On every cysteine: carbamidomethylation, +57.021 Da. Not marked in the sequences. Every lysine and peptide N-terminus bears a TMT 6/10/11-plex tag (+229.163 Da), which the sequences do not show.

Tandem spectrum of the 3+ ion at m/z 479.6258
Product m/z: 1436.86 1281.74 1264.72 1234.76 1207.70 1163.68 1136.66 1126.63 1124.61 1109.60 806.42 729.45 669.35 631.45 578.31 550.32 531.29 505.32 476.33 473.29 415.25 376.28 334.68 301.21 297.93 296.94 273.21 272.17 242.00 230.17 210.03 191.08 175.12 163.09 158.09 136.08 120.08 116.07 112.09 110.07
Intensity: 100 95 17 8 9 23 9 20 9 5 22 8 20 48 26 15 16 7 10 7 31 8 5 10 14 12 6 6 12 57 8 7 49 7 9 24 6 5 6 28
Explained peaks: 175.12 is y(1) +R; 631.45 is y(3) +KV; 1136.66 is y(7); 301.21 is b(1) +A; 415.25 is b(2) +N; 578.31 is b(3) +Y; 806.42 is b(5) +ID; 1163.68 is b(6) +K; 158.09 is y(1)-NH3; 729.45 is y(4)-NH3; 273.21 is a(1); 550.32 is a(3); 1436.86 is prec; 112.09 is immonium R-NH3; 136.08 is immonium Y; 230.17 is intact tag
Putative peptide: ANYIDKVR - very high
Formula: C59[13C]8H111N15[15N]2O17
Matched intensity: 56%
Backbone bonds with an ion: 6 of 7
Residues whose order the peaks leave open: I4-D5

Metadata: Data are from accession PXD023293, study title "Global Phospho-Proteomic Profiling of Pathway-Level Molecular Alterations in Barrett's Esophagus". Biological source: Homo sapiens. The sample: material: esophageal biopsy; multiplexed: Barrett's esophagus, paired adjacent normal and non-Barrett's control biopsies. The protease here was trypsin. Instrument of acquisition: Q Exactive HF-X. Note that fragments of known charge are reported as if singly charged.